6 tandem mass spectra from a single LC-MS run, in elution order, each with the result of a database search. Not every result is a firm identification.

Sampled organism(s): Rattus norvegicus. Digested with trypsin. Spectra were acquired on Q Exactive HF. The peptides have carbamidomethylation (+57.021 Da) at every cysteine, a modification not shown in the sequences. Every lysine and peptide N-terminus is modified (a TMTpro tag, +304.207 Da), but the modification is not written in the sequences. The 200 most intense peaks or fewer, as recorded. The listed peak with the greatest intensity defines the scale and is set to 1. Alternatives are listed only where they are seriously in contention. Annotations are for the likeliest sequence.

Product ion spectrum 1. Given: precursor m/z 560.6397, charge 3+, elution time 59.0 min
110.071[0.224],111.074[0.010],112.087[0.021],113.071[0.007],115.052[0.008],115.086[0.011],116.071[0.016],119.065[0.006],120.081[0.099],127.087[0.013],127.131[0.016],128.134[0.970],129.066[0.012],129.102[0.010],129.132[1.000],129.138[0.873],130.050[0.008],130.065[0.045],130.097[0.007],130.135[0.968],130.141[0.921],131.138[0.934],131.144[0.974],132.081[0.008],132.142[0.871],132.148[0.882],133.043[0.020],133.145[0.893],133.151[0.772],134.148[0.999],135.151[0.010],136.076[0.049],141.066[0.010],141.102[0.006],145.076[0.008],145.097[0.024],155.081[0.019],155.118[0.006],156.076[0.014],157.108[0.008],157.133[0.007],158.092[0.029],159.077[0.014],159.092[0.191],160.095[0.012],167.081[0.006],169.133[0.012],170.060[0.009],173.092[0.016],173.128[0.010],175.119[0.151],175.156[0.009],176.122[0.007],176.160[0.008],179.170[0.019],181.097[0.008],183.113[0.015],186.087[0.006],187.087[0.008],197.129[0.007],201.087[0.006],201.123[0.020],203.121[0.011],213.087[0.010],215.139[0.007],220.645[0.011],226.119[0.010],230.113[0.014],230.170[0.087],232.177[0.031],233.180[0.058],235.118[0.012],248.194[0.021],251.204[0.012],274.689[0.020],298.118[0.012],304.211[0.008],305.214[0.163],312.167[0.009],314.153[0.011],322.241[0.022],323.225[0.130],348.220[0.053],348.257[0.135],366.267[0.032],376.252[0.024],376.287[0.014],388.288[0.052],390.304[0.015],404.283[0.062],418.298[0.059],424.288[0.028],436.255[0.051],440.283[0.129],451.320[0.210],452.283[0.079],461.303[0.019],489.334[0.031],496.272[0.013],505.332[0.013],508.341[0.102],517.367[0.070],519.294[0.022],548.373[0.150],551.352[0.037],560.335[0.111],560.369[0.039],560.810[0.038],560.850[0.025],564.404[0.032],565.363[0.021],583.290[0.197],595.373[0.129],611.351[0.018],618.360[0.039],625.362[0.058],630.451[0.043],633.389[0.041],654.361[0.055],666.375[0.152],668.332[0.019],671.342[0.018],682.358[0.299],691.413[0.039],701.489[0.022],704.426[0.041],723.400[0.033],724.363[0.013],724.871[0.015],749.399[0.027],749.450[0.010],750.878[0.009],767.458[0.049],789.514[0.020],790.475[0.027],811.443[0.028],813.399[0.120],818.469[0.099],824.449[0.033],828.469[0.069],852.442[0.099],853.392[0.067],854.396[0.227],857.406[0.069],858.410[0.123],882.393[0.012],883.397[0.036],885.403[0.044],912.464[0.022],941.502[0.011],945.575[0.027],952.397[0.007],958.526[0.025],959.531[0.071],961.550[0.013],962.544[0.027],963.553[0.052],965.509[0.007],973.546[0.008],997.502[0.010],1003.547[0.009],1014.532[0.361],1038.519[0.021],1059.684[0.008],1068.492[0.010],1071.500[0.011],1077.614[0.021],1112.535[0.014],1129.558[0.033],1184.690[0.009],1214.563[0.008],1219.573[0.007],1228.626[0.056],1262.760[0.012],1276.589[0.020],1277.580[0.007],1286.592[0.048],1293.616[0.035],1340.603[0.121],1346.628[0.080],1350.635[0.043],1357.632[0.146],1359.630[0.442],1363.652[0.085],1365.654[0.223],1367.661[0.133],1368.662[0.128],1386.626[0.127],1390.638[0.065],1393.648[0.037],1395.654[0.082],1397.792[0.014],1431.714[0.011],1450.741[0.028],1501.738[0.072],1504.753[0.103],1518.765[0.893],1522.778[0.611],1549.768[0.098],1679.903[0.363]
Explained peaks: 451.32 y1 | 508.34 y2 | 595.37 y3 | 767.46 y5 | 436.26 b1 | 583.29 b2 | 682.36 b3 | 813.40 b4 | 912.46 b5 | 749.45 y5-H2O | 519.29 b2-CH4SO | 618.36 b3-CH4SO | 749.40 b4-CH4SO | 654.36 a3 | 305.21 whole tag | 127.13 tag reporter | 128.13 tag reporter | 129.13 tag reporter | 129.14 tag reporter | 130.14 tag reporter | 130.14 tag reporter | 131.14 tag reporter | 131.14 tag reporter | 132.14 tag reporter | 132.15 tag reporter | 133.15 tag reporter | 133.15 tag reporter | 134.15 tag reporter | 135.15 tag reporter
Sequence: MM[+15.9949]VMVTASGK with an M+1 precursor
Estimated probability: 0.80
Observed mass: 1678.897 Da (M+1 peak)

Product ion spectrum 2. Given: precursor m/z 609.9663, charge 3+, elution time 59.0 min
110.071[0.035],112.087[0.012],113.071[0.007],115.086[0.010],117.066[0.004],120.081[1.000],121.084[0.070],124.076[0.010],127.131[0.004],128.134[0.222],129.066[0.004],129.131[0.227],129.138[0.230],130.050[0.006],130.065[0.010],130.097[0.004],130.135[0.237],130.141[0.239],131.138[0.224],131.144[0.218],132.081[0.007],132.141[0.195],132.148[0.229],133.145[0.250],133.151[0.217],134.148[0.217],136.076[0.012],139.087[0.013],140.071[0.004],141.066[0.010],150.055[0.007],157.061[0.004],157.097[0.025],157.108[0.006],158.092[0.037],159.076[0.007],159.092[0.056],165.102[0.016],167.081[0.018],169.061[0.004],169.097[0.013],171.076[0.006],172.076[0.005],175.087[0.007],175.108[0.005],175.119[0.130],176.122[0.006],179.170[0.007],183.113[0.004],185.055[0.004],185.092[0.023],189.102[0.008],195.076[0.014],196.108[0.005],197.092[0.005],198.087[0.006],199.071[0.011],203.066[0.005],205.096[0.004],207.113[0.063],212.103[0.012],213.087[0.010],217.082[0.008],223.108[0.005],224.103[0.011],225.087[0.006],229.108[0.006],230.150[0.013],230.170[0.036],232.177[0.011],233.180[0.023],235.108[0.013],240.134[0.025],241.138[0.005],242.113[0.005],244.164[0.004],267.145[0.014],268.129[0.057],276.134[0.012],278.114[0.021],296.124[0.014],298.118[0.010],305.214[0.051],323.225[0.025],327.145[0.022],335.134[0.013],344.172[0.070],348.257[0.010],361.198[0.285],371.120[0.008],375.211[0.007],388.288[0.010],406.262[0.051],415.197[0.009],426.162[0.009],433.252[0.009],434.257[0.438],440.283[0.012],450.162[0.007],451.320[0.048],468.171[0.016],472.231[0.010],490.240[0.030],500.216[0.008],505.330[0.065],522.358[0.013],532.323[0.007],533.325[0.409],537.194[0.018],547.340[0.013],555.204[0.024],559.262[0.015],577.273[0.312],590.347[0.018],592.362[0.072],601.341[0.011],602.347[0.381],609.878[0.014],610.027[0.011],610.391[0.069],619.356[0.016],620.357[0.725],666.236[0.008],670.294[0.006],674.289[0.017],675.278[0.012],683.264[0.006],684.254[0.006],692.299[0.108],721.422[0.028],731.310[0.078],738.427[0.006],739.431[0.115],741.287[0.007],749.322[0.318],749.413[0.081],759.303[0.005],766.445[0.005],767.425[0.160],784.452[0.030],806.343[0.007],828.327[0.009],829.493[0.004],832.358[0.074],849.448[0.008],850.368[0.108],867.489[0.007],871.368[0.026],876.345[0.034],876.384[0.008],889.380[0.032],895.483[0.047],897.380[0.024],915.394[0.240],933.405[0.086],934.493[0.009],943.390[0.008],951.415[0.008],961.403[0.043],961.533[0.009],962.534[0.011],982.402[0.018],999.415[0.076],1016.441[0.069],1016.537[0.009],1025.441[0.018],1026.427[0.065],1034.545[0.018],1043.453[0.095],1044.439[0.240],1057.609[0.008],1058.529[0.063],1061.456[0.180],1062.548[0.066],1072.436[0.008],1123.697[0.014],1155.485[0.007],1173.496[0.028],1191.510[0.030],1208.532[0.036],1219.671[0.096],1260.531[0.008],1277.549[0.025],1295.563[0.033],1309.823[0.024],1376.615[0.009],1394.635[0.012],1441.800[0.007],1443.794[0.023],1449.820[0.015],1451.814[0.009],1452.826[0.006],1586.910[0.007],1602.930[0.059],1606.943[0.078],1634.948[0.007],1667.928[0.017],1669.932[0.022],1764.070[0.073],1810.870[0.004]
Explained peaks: 175.12 y1 | 361.20 y2 | 490.24 y3 | 577.27 y4 | 692.30 y5 | 749.32 y6 | 850.37 y7 | 933.41 y8 | 1061.46 y9 | 1208.53 y10 | 1295.56 y11 | 1394.64 y12 | 434.26 b1 | 533.33 b2 | 620.36 b3 | 767.43 b4 | 895.48 b5 | 157.11 y1-H2O | 158.09 y1-NH3 | 344.17 y2-NH3 | 472.23 y3-H2O | 559.26 y4-H2O | 674.29 y5-H2O | 675.28 y5-NH3 | 731.31 y6-H2O | 832.36 y7-H2O | 915.39 y8-H2O | 1043.45 y9-H2O | 1044.44 y9-NH3 | 1191.51 y10-NH3 | 1277.55 y11-H2O | 1376.62 y12-H2O | 602.35 b3-H2O | 749.41 b4-H2O | 1062.55 b7-NH3 | 406.26 a1 | 505.33 a2 | 592.36 a3 | 739.43 a4 | 867.49 a5 | 141.07 int(TG-H2O) | 157.10 int(T[-18.0106]T-CO) | 159.08 int(TG) | 167.08 int(T[-18.0106]T-H2O) | 185.06 int(DS-H2O) | 185.09 int(T[-18.0106]T) | 199.07 int(SE-H2O) | 203.07 int(DS) | 207.11 int(SF-CO) | 212.10 int(QT[-18.0106]) | 217.08 int(SE) | 224.10 int(T[-18.0106]TG-H2O) | 235.11 int(SF) | 242.11 int(T[-18.0106]TG) | 276.13 int(FQ) | 112.09 R-NH3 immonium | 120.08 F immonium | 159.09 W immonium | 305.21 whole tag | 127.13 tag reporter | 128.13 tag reporter | 129.13 tag reporter | 129.14 tag reporter | 130.14 tag reporter | 130.14 tag reporter | 131.14 tag reporter | 131.14 tag reporter | 132.14 tag reporter | 132.15 tag reporter | 133.15 tag reporter | 133.15 tag reporter | 134.15 tag reporter | 121.08 F immonium M+1 | 176.12 y1 M+1
Sequence: EVSFQT[-18.0106]TGDSEWR
Estimated probability: 0.85
Alternatives: EVSFQTT[-18.0106]GDSEWR (0.05)
Formula: C74[13C]7H119N19[15N]2O27; Precursor error: +0.6 ppm; Protein's organism: Rattus norvegicus; Observed mass: 1826.877 Da; Residues the ladder does not order: none

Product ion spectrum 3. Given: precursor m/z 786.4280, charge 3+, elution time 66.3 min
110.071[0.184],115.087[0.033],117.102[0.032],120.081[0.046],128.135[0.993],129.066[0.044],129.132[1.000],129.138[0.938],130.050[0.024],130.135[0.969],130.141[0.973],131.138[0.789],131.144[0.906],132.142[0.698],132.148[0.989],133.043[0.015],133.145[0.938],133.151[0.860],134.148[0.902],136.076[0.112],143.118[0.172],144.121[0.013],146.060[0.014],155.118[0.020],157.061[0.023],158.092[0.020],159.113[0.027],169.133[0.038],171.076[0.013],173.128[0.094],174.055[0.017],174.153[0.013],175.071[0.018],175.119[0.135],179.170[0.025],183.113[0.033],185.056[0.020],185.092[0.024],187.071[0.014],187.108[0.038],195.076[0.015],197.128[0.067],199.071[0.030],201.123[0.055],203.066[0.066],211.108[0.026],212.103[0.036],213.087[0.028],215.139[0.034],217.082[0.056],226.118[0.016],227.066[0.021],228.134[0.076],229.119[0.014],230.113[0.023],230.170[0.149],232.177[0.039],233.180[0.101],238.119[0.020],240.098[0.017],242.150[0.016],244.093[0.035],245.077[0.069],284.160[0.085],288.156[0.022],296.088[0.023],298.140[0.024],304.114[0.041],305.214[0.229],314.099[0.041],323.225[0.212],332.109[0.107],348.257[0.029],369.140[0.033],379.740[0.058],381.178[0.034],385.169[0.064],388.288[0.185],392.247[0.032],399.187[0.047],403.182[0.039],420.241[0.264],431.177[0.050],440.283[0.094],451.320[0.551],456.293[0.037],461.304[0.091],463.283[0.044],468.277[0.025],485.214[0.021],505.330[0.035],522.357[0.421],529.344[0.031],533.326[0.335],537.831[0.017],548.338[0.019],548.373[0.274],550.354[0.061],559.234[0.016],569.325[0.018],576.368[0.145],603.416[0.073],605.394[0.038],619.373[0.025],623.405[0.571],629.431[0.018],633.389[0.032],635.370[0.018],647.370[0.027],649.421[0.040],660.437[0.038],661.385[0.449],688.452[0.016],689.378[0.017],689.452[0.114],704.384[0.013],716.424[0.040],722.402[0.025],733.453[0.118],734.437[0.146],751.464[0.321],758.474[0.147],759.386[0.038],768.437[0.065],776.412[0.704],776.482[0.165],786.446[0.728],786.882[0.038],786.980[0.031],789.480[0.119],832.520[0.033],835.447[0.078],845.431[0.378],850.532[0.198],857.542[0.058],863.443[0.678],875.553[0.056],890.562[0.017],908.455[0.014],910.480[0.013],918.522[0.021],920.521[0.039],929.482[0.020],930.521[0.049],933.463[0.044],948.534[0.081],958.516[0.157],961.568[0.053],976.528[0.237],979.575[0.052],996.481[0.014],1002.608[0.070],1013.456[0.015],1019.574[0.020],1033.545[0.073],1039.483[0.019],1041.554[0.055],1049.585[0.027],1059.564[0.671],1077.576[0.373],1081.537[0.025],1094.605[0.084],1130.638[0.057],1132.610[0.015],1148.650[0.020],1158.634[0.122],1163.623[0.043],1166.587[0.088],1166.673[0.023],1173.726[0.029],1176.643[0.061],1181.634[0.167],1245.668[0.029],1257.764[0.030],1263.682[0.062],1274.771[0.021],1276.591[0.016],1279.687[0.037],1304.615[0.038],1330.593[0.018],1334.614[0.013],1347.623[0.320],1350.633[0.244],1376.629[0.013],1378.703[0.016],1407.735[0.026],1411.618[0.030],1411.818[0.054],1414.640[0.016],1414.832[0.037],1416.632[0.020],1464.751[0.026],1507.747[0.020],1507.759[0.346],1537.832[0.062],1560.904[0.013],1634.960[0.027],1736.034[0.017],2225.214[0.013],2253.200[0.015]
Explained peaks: 451.32 y1 | 522.36 y2 | 623.41 y3 | 751.46 y4 | 850.53 y5 | 979.58 y6 | 1094.61 y7 | 1181.63 y8 | 420.24 b1 | 533.33 b2 | 661.39 b3 | 776.41 b4 | 863.44 b5 | 976.53 b6 | 1077.58 b7 | 1176.64 b8 | 1263.68 b9 | 1378.70 b10 | 1507.75 b11 | 605.39 y3-H2O | 733.45 y4-H2O | 734.44 y4-NH3 | 832.52 y5-H2O | 961.57 y6-H2O | 1163.62 y8-H2O | 759.39 b4-NH3 | 845.43 b5-H2O | 958.52 b6-H2O | 1059.56 b7-H2O | 1158.63 b8-H2O | 1245.67 b9-H2O | 392.25 a1 | 505.33 a2 | 633.39 a3 | 835.45 a5 | 948.53 a6 | 1049.59 a7 | 1148.65 a8 | 159.11 int(VS-CO) | 173.13 int(SL-CO) | 175.07 int(DS-CO) | 183.11 int(SL-H2O) | 185.06 int(DS-H2O) | 187.11 int(VS) | 197.13 int(LT-H2O) | 201.12 int(SL) | 203.07 int(DS) | 211.11 int(EV-H2O) | 212.10 int(QT-H2O) | 215.14 int(LT) | 217.08 int(N[+0.9840]E-CO) | 227.07 int(N[+0.9840]E-H2O) | 228.13 int(VQ) | 229.12 int(EV) | 230.11 int(QT) | 242.15 int(IQ) | 244.09 int(QD) | 245.08 int(N[+0.9840]E) | 288.16 int(TVS) | 314.10 int(SN[+0.9840]E-H2O) | 332.11 int(SN[+0.9840]E) | 403.18 int(TVSN[+0.9840]) | 431.18 int(VSN[+0.9840]E) | 305.21 whole tag | 128.14 tag reporter | 129.13 tag reporter | 129.14 tag reporter | 130.14 tag reporter | 130.14 tag reporter | 131.14 tag reporter | 131.14 tag reporter | 132.14 tag reporter | 132.15 tag reporter | 133.15 tag reporter | 133.15 tag reporter | 134.15 tag reporter
Sequence: DIQDSLTVSN[+0.9840]EVQTAK
Estimated probability: 0.99
Formula: C88[13C]14H171N21[15N]4O37; Precursor error: +0.1 ppm; Protein's organism: Rattus norvegicus; Observed mass: 2356.262 Da; Residues the ladder does not order: none

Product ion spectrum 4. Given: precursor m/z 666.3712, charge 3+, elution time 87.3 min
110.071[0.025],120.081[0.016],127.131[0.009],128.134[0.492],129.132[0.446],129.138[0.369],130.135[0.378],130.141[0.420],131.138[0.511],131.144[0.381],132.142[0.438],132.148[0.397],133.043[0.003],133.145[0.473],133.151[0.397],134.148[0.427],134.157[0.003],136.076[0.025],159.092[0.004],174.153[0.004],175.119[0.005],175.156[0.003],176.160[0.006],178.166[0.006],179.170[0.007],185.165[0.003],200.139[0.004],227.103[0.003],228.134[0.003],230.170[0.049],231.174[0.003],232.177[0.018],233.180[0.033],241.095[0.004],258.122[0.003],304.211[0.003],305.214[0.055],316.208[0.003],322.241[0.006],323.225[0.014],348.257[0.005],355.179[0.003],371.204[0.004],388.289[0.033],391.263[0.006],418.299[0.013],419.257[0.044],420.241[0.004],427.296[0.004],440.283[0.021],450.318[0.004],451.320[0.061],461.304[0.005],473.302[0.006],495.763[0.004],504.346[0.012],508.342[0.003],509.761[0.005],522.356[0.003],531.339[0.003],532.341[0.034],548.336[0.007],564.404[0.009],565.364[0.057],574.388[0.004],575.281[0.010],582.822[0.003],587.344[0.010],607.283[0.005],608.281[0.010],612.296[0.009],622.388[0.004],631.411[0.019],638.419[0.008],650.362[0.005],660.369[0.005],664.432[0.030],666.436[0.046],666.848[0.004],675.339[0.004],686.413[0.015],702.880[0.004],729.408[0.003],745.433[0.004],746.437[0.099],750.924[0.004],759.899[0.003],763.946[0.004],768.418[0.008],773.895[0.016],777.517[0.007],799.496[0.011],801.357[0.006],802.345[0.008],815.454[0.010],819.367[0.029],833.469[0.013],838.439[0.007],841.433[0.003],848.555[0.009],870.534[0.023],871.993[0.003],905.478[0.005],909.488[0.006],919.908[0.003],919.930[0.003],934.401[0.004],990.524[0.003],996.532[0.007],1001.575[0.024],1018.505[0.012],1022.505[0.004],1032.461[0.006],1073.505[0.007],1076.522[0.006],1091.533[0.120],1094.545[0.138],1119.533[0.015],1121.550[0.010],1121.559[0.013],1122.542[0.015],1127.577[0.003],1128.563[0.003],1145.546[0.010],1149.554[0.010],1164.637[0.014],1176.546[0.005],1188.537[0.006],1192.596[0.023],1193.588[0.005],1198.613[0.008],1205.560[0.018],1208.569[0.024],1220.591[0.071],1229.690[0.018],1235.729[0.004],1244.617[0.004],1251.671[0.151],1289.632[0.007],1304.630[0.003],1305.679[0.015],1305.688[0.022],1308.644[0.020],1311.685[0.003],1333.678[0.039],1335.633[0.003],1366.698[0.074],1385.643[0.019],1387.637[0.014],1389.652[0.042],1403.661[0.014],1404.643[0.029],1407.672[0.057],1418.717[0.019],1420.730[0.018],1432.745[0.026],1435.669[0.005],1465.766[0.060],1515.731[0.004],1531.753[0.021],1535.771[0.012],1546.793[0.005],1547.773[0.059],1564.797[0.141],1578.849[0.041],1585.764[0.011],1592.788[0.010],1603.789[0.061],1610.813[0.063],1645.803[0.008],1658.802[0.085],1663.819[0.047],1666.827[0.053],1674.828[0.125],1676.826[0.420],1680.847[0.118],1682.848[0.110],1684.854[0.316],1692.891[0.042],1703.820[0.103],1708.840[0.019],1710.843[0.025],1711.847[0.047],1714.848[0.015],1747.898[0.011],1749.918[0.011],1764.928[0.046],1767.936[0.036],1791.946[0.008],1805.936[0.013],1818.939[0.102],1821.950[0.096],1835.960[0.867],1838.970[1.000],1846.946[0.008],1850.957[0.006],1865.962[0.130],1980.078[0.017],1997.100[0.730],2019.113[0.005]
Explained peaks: nothing assigned
Sequence: none found
Observed mass: 1996.092 Da

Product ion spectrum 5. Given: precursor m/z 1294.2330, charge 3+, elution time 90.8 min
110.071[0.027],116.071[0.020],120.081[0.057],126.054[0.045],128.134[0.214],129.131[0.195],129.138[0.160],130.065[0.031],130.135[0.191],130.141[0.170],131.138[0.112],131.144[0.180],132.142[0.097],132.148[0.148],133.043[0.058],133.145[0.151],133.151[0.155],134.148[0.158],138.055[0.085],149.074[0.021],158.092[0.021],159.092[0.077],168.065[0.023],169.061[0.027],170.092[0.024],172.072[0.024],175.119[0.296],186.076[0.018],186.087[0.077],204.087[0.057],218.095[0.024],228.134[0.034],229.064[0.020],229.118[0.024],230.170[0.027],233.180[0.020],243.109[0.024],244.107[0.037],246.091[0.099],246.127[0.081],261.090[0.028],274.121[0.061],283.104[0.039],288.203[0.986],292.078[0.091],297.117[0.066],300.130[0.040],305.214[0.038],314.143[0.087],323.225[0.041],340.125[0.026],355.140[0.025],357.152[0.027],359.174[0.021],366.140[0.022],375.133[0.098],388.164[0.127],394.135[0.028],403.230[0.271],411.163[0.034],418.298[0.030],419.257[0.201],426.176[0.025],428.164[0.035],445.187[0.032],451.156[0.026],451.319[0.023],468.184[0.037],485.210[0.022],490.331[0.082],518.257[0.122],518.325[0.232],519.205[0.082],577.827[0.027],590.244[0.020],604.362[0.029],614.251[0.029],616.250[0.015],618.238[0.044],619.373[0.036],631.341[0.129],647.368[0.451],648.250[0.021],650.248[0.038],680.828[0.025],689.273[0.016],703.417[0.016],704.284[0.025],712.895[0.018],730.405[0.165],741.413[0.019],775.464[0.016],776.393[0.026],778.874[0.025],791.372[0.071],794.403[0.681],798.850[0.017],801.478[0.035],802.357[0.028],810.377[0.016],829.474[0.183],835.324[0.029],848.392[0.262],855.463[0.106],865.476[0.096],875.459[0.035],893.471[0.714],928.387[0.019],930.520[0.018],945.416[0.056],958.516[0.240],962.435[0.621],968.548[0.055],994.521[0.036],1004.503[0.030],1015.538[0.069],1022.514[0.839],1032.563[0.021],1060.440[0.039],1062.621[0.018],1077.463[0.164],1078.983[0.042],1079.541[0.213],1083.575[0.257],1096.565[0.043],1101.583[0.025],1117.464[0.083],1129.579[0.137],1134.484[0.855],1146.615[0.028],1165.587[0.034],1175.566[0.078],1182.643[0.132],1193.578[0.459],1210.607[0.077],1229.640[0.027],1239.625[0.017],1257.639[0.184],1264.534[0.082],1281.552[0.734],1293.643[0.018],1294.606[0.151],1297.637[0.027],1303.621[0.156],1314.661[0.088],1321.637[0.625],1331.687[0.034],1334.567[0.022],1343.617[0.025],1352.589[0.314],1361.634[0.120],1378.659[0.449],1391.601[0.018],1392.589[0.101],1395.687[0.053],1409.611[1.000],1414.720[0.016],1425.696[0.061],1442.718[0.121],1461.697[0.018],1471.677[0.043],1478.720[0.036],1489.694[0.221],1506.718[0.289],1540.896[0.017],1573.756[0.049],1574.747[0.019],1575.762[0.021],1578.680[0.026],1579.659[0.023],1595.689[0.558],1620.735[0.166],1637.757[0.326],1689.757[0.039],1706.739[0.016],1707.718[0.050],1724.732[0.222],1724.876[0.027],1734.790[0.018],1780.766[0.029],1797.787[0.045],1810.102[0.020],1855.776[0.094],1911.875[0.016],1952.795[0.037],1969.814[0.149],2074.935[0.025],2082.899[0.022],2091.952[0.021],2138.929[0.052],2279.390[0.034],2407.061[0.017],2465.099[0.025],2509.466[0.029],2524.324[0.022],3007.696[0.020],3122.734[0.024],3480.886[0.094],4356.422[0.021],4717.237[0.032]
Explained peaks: 175.12 y1 | 288.20 y2 | 403.23 y3 | 518.26 y4 | 631.34 y5 | 791.37 y6 | 848.39 y7 | 962.44 y8 | 1077.46 y9 | 1134.48 y10 | 1281.55 y11 | 1352.59 y12 | 1409.61 y13 | 1595.69 y14 | 1724.73 y15 | 1855.78 y16 | 928.39 y16(2+) | 1969.81 y17 | 2082.90 y18 | 419.26 b1 | 518.33 b2 | 647.37 b3 | 794.40 b4 | 893.47 b5 | 1022.51 b6 | 1079.54 b7 | 1193.58 b8 | 1321.64 b9 | 1378.66 b10 | 1506.72 b11 | 1637.76 b12 | 1797.79 b13 | 158.09 y1-NH3 | 945.42 y8-NH3 | 1060.44 y9-NH3 | 1117.46 y10-NH3 | 1264.53 y11-NH3 | 1334.57 y12-H2O | 1391.60 y13-H2O | 1392.59 y13-NH3 | 1707.72 y15-NH3 | 1952.80 y17-NH3 | 730.41 b4-CH4SO | 776.39 b4-H2O | 829.47 b5-CH4SO | 875.46 b5-H2O | 958.52 b6-CH4SO | 1004.50 b6-H2O | 1015.54 b7-CH4SO | 1129.58 b8-CH4SO | 1175.57 b8-H2O | 1257.64 b9-CH4SO | 1303.62 b9-H2O | 1314.66 b10-CH4SO | 1361.63 b10-NH3 | 1442.72 b11-CH4SO | 1489.69 b11-NH3 | 1573.76 b12-CH4SO | 1620.74 b12-NH3 | 1780.77 b13-NH3 | 2091.95 b16-CH4SO | 2138.93 b16-NH3 | 490.33 a2 | 619.37 a3 | 865.48 a5 | 994.52 a6 | 1165.59 a8 | 1293.64 a9 | 1478.72 a11 | 172.07 int(GN) | 186.09 int(QG) | 218.10 int(NM-CO) | 228.13 int(IN) | 229.12 int(VE) | 243.11 int(NQ) | 244.11 int(WG) | 246.09 int(NM) | 246.13 int(CI-CO) | 261.09 int(ME) | 274.12 int(CI) | 292.08 int(MC) | 300.13 int(GNQ) | 314.14 int(QGQ) | 357.15 int(GNQG) | 359.17 int(INM) | 375.13 int(NME) | 388.16 int(CIN) | 445.19 int(QGQM) | 519.21 int(MCIN) | 120.08 F immonium | 133.04 C(cam) immonium | 159.09 W immonium | 305.21 whole tag | 128.13 tag reporter | 129.13 tag reporter | 129.14 tag reporter | 130.14 tag reporter | 130.14 tag reporter | 131.14 tag reporter | 131.14 tag reporter | 132.14 tag reporter | 132.15 tag reporter | 133.15 tag reporter | 133.15 tag reporter | 134.15 tag reporter | 1574.75 b12-CH4SO M+1 | 1575.76 b12-CH4SO M+2
Sequence: NVEM[+15.9949]VEGNQGQMCINMEWGAFGDNGCLDDIR with an M+1 precursor
Estimated probability: 0.99
Formula: C153[13C]7H248N44[15N]2O56S5; Protein's organism: Rattus norvegicus; Observed mass: 3879.677 Da (M+1 peak); Residues the ladder does not order: none

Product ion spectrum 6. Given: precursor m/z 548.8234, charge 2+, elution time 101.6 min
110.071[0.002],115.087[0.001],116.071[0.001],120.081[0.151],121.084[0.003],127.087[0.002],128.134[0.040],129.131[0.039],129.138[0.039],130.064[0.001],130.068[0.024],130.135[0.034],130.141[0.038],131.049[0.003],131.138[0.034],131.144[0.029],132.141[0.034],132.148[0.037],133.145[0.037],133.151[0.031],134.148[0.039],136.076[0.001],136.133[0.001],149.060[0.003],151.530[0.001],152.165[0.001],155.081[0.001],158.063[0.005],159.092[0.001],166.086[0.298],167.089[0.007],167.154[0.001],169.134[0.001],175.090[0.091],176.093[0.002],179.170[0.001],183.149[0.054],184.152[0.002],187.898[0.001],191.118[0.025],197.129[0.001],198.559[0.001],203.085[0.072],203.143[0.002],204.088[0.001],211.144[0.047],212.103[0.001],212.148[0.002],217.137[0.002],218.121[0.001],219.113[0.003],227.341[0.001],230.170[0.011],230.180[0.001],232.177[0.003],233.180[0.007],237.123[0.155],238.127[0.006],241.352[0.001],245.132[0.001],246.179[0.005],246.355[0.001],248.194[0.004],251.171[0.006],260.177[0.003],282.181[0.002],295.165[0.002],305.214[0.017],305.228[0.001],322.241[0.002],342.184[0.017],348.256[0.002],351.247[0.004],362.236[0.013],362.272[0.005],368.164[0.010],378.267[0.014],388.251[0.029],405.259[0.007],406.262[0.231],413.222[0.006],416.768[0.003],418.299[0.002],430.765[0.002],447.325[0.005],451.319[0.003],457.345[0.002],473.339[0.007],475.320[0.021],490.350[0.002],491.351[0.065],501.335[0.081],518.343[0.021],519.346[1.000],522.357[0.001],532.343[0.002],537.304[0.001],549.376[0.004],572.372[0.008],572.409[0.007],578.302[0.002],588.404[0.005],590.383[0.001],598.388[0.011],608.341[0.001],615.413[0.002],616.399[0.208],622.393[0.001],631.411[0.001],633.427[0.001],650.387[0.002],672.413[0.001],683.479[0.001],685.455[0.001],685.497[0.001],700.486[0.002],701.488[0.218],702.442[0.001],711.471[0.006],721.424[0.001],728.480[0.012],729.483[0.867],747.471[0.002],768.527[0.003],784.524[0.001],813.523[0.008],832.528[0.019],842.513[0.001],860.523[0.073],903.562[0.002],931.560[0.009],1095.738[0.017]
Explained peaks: 166.09 y1 | 237.12 y2 | 578.30 y5 | 418.30 b1 | 519.35 b2 | 650.39 b3 | 860.52 b5 | 931.56 b6 | 219.11 y2-H2O | 501.34 b2-H2O | 842.51 b5-H2O | 491.35 a2 | 622.39 a3 | 832.53 a5 | 903.56 a6 | 183.15 int(PI-CO) | 211.14 int(PI) | 282.18 int(PIA) | 342.18 int(MPI) | 413.22 int(MPIA) | 120.08 F immonium | 305.21 whole tag | 128.13 tag reporter | 129.13 tag reporter | 129.14 tag reporter | 130.14 tag reporter | 130.14 tag reporter | 131.14 tag reporter | 131.14 tag reporter | 132.14 tag reporter | 132.15 tag reporter | 133.15 tag reporter | 133.15 tag reporter | 134.15 tag reporter | 121.08 F immonium M+1 | 167.09 y1 M+1 | 184.15 int(PI-CO) M+1 | 212.15 int(PI) M+1 | 238.13 y2 M+1
Sequence: ITMPIAF
Estimated probability: 0.65
Alternatives: ITPMIAF (0.10); TIMPIAF (0.10)
Observed mass: 1095.632 Da